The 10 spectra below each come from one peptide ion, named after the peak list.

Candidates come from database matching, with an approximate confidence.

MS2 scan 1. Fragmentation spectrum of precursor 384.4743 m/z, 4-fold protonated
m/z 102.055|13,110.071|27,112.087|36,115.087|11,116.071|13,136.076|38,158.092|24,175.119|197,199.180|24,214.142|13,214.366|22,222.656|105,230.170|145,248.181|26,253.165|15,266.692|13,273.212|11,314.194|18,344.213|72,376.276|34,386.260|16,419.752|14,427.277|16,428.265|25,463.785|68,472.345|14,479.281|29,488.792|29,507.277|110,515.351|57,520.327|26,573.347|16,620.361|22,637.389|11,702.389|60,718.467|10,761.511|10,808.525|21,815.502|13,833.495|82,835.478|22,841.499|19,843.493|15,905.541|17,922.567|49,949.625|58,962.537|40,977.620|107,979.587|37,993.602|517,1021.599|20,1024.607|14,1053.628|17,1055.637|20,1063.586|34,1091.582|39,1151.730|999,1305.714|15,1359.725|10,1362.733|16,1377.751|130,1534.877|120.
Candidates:
1. [TMT6plex]-MK[TMT6plex]DEELRR	confident, 99%
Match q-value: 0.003
From protein: Septin-5 (SEPTIN5, Q99719)
Fragment ions: y1 (175.12), cleaved tag (230.17), parent (1534.88), y3 2+ (222.66), b3 (833.50), y5 (702.39), b4 (962.54), b5 (1091.58), imm(R-NH3) (112.09), a5 (1063.59), y1-NH3 (158.09), y2-NH3 (314.19), y3-NH3 (427.28), y4 (573.35), y3-NH3 2+ (214.14), imm(E) (102.06), b2 (718.47)

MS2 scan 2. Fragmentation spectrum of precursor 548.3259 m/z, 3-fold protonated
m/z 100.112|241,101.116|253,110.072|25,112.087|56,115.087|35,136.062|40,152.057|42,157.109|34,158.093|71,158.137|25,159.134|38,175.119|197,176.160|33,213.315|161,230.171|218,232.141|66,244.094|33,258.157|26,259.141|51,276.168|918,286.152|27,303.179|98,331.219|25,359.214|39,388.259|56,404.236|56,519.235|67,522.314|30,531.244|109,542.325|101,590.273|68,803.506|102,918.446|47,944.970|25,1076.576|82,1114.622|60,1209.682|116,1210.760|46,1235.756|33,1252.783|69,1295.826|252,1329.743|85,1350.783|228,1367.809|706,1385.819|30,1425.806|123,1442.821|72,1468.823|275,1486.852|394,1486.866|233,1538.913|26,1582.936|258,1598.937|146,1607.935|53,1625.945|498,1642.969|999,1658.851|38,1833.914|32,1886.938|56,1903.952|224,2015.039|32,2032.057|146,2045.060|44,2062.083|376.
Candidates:
1. [TMT6plex]-ESK[TMT6plex]PPVRDTR	confident, 99%
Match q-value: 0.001
From protein: E3 ubiquitin-protein ligase HUWE1 (HUWE1, Q7Z6Z7)
Fragment ions: parent (1642.97), y2 (276.17), b8 (1367.81), b8-NH3 (1350.78), cleaved tag (230.17), y1 (175.12), b3 (803.51), parent-H2O 3+ (542.33), y1-NH3 (158.09), b7 (1252.78), imm(R-NH3) (112.09), y2-NH3 (259.14), b1 (359.21), y1-H2O (157.11), b7-NH3 (1235.76), y2-H2O (258.16), a1 (331.22)

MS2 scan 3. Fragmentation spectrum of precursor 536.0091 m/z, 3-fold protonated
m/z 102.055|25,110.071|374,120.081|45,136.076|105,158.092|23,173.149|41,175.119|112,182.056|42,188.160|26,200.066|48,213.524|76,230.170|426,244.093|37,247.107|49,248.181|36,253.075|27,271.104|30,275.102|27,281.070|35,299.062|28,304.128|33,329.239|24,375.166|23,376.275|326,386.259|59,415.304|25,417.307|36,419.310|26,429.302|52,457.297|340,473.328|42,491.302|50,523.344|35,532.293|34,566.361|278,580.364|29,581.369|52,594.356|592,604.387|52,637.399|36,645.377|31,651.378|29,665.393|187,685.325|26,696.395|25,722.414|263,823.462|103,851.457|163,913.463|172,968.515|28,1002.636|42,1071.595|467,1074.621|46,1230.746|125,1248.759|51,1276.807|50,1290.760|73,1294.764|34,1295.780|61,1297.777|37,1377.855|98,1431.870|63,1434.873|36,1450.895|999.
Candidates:
1. [TMT6plex]-TSNIK[TMT6plex]LDK[TMT6plex]	probable, 90%
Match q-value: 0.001
From protein: Rho-associated protein kinase 1 (ROCK1, Q13464)
Fragment ions: cleaved tag (230.17), y1 (376.28), b7 (1230.75), y3 (604.39), y2 (491.30), b5 (1002.64), b3 (532.29), b4 (645.38)

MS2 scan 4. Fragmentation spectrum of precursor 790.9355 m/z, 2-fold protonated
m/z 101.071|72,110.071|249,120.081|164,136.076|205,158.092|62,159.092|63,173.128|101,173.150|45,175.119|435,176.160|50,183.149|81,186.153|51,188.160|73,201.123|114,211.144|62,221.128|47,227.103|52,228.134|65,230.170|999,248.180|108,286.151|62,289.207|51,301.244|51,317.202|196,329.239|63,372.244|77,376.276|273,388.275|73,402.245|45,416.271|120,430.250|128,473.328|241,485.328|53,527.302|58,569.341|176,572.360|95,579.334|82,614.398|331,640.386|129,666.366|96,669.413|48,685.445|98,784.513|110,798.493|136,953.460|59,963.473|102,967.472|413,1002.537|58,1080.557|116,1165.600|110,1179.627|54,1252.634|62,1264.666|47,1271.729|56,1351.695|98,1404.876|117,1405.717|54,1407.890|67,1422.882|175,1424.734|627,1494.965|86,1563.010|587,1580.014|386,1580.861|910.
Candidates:
1. [TMT6plex]-SVYSWDIVVQR	confident, 99%
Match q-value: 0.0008
From protein: Eukaryotic translation initiation factor 3 subunit D (EIF3D, O15371)
Fragment ions: cleaved tag (230.17), parent (1580.86), y1 (175.12), b6 (967.47), y5 (614.40), imm(Y) (136.08), b1 (317.20), b2 (416.27), b7 (1080.56), y9 (1165.60), b4 (666.37), b3 (579.33), a2 (388.28), imm(Q) (101.07), imm(W) (159.09), y1-NH3 (158.09), y2-NH3 (286.15), y8 (1002.54), b8 (1179.63), a1 (289.21), y10 (1264.67), y3 (402.25)

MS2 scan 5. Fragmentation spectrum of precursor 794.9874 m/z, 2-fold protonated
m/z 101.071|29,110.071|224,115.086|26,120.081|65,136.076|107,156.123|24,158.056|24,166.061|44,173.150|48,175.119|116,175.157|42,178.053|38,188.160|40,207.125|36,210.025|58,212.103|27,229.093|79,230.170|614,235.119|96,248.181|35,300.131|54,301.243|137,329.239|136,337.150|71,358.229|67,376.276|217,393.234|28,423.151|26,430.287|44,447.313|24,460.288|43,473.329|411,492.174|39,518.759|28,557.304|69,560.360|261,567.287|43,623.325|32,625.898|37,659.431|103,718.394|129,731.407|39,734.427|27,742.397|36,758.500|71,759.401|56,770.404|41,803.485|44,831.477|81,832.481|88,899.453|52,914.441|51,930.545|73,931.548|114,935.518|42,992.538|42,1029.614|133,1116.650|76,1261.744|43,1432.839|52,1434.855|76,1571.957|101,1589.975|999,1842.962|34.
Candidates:
1. [TMT6plex]-VTNSSIVVSPK[TMT6plex]	confident, 99%
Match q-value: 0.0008
From protein: F-box only protein 6 (FBXO6, Q9NRD1)
Fragment ions: cleaved tag (230.17), y2 (473.33), y3 (560.36), y1 (376.28), a1 (301.24), b1 (329.24), b8 (1029.61), b5 (718.39), y4 (659.43), b6 (831.48), b9 (1116.65), b7 (930.55), y5 (758.50), a6 (803.49), b2 (430.29)

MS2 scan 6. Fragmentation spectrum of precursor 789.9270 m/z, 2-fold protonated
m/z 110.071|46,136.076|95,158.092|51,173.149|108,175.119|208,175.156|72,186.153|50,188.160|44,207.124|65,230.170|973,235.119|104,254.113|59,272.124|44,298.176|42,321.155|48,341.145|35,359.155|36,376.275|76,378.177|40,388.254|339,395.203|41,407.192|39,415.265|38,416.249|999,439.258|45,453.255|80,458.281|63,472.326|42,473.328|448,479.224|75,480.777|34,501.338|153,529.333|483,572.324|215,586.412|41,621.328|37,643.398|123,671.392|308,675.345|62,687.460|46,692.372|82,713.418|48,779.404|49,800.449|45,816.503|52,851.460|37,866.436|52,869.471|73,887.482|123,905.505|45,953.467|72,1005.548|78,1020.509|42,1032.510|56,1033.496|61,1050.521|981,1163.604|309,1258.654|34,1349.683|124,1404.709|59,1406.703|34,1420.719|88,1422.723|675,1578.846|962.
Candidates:
1. [TMT6plex]-WLPSSSPVTGYR	confident, 99%
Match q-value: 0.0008
From protein: Fibronectin (FN1, P02751)
Fragment ions: b1 (416.25), y10 (1050.52), cleaved tag (230.17), parent (1578.85), b2 (529.33), a1 (388.25), y11 (1163.60), y1 (175.12), a2 (501.34), b6 (887.48), imm(Y) (136.08), y6 (692.37), y4-NH3 (479.22), b6-H2O (869.47), y9 (953.47), y6-NH3 (675.35), y10-NH3 (1033.50), internal-PSS-H2O (254.11), y10-H2O (1032.51), y8 (866.44), y1-NH3 (158.09), y7 (779.40), y2-NH3 (321.16), b4 (713.42), b5 (800.45), internal-PSS (272.12), internal-LPS (298.18), y3 (395.20), y3-NH3 (378.18), internal-PSSS (359.16)

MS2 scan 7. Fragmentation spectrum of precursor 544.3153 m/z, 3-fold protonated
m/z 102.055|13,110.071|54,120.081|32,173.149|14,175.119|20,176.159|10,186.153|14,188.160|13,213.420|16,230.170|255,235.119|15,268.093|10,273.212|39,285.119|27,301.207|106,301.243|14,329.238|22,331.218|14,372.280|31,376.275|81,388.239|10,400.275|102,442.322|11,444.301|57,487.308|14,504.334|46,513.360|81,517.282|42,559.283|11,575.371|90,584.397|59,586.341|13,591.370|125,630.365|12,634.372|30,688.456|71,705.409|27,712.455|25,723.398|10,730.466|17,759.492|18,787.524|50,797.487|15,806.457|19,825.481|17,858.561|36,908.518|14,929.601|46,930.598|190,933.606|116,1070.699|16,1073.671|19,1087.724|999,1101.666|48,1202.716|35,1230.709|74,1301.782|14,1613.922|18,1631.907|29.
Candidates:
1. [TMT6plex]-TIFPHTAGSNK[TMT6plex]	probable, 90%
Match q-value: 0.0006
From protein: BAR/IMD domain-containing adapter protein 2-like 1 (BAIAP2L1, Q9UHR4)
Fragment ions: cleaved tag (230.17), b3 (591.37), y1 (376.28), b2 (444.30), imm(H) (110.07), imm(F) (120.08), y4 (634.37), y5 (705.41), y6 (806.46), b5 (825.48), a5 (797.49), b6-H2O (908.52), b1 (331.22)

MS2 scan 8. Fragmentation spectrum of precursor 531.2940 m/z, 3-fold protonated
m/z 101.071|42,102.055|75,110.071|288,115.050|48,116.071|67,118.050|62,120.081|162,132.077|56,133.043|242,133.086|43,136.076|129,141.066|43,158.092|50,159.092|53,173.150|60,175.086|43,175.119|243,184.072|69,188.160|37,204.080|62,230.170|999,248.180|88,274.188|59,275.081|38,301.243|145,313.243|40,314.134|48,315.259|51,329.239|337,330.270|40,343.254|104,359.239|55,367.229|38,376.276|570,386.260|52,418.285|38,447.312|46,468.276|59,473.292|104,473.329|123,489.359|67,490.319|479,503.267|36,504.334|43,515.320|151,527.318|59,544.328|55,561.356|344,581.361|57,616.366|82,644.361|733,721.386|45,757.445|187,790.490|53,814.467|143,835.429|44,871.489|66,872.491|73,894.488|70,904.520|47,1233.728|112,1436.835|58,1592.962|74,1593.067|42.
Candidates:
1. [TMT6plex]-VWELGGC[Carbamidomethyl]ANK[TMT6plex]	confident, 99%
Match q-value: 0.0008
From protein: Signal recognition particle receptor subunit alpha (SRPRA, P08240)
Fragment ions: cleaved tag (230.17), b3 (644.36), y1 (376.28), y2 (490.32), y3 (561.36), b1 (329.24), imm(C(cam)) (133.04), b4 (757.45), b2 (515.32), a1 (301.24), b5 (814.47), y2-NH3 (473.29), a3 (616.37), imm(E) (102.06), b6 iso1 (872.49), b6 (871.49), y3-NH3 (544.33), imm(W) (159.09), internal-GG (115.05), y4 (721.39), y6 (835.43), internal-GGC[Carbamidomethyl] (275.08)

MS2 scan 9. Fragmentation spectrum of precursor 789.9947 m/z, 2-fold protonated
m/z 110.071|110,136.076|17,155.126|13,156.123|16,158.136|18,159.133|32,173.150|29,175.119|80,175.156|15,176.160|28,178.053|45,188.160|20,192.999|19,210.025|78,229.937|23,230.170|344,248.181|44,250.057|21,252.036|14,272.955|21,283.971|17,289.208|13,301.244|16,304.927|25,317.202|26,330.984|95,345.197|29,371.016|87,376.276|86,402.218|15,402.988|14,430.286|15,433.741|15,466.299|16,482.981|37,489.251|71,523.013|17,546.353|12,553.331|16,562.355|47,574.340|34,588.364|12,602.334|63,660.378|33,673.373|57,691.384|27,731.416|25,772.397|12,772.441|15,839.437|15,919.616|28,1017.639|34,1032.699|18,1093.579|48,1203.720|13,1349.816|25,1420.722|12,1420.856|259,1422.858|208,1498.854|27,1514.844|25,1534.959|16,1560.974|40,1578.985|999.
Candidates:
1. [TMT6plex]-STEIK[TMT6plex]WK[TMT6plex]	probable, 90%
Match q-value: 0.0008
From protein: Protein SET (SET, Q01105)
Fragment ions: parent (1578.99), cleaved tag (230.17), y1 (376.28), y2 (562.36), b5 (1017.64), b4 (660.38), y3 (919.62), b1 (317.20), y4 (1032.70), b6 (1203.72), a1 (289.21)

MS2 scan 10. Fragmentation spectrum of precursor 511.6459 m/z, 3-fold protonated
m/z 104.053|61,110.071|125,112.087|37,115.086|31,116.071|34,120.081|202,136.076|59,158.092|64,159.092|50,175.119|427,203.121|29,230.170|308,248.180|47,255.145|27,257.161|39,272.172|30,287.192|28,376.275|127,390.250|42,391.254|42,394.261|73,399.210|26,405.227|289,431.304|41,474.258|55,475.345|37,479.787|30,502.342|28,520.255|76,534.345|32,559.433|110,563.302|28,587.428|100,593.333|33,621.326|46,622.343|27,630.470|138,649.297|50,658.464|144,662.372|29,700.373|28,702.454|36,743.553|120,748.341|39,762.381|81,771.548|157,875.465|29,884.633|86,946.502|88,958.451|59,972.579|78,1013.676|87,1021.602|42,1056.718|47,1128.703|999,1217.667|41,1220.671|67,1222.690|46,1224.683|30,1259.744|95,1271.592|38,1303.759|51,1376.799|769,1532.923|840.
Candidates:
1. [TMT6plex]-K[TMT6plex]AILEDMVR	confident, 99%
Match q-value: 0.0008
Fragment ions: b6 (1128.70), parent (1532.92), y1 (175.12), cleaved tag (230.17), y3 (405.23), b3 (771.55), b2 (658.46), a2 (630.47), a3 (743.55), a1 (559.43), b1 (587.43), b7 (1259.74), y8 (946.50), b5 (1013.68), b4 (884.63), y6 (762.38), y4 (520.26), y1-NH3 (158.09), imm(M) (104.05), y5 (649.30), y2-NH3 (257.16), imm(R-NH3) (112.09), y7 (875.47)

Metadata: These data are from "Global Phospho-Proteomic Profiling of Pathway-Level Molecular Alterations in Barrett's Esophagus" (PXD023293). The sample is from Homo sapiens. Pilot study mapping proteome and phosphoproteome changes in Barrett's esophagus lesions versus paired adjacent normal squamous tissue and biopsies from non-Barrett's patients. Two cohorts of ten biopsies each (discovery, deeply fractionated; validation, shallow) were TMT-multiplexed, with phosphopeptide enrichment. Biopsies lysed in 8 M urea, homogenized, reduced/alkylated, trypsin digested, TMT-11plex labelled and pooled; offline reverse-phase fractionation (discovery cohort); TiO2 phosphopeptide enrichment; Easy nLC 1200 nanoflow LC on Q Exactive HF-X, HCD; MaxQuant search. Protease for the digest: trypsin. The data come from Q Exactive HF-X. The software merged each recognised isotope cluster into one peak at charge 1.